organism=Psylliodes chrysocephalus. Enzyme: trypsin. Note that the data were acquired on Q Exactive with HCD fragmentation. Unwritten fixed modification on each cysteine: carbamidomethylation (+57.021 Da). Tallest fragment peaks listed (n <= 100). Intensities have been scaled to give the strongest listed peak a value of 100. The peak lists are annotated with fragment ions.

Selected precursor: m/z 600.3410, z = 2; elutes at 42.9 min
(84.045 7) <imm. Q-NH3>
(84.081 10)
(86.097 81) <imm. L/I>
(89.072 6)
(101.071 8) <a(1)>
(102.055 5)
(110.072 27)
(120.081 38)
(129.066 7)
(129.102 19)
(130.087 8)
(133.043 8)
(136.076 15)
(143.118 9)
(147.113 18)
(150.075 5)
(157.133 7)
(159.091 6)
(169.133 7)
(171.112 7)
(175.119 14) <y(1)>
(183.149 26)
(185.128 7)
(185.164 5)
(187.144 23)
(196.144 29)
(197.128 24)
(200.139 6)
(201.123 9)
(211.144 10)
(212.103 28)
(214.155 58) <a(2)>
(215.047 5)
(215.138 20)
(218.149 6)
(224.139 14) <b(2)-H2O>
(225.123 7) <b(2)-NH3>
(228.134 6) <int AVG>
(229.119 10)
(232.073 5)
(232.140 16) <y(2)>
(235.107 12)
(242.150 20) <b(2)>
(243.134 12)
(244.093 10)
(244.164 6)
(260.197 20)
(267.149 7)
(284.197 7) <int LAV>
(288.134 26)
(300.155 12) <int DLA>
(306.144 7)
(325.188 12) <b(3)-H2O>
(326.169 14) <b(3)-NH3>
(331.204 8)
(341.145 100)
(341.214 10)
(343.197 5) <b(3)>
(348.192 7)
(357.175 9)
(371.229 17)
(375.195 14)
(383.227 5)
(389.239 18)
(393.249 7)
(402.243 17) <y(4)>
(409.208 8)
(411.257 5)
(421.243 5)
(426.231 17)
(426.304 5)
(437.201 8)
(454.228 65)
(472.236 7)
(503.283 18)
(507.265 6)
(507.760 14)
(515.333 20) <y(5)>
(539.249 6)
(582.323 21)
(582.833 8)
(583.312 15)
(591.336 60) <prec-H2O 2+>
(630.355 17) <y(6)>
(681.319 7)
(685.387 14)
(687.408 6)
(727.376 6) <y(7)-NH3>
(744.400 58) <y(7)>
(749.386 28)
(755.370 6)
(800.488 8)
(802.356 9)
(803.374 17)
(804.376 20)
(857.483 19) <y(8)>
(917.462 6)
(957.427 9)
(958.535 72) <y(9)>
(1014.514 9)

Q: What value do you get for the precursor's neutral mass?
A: 1198.667 Da, from (m/z − 1.00728) × 2.

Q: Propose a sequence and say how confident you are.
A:
* QITINDLAVGR	99%

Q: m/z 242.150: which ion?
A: m/z 242.150 is labelled b(2), which refers to the first 2 residues (QI), charge 1+.

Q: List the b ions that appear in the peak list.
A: b2 and b3.

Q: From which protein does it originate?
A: thioredoxin-dependent peroxiredoxin (PSYICH_LOCUS6165, A0A9P0CVJ1), residues 154 to 164.

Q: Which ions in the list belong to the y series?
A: y1, y2, y4, y5, y6, y7, y8 and y9.